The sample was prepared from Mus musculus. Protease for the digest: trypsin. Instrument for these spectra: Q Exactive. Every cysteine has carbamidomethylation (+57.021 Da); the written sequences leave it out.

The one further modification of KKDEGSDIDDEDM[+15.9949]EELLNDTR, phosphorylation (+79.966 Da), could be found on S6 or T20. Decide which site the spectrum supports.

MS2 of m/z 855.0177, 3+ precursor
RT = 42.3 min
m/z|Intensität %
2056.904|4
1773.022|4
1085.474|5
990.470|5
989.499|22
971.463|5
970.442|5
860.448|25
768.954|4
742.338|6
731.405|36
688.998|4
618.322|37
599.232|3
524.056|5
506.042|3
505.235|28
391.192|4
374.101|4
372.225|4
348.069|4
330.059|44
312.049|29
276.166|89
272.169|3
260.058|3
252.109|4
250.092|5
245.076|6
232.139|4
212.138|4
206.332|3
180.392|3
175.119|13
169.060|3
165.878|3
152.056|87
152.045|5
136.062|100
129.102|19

The assignment to S6 agrees with y2 at 276.166, y5 at 618.322 and y6 at 731.405, while the assignment to T20 does not. With the modification at S6, the peptide reads KKDEGS[+79.9663]DIDDEDM[+15.9949]EELLNDTR.

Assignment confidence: very strong
Ion assignments: b2++ = 129.102, y1 = 175.119, internal DE = 245.076, y2 = 276.166, b3 = 372.225, y3 = 391.192, y4 = 505.235, y5 = 618.322, y6 = 731.405, b7-H3PO4 = 742.338, y7 = 860.448, b9-H3PO4 = 970.442, y8 = 989.499, b10-H3PO4 = 1085.474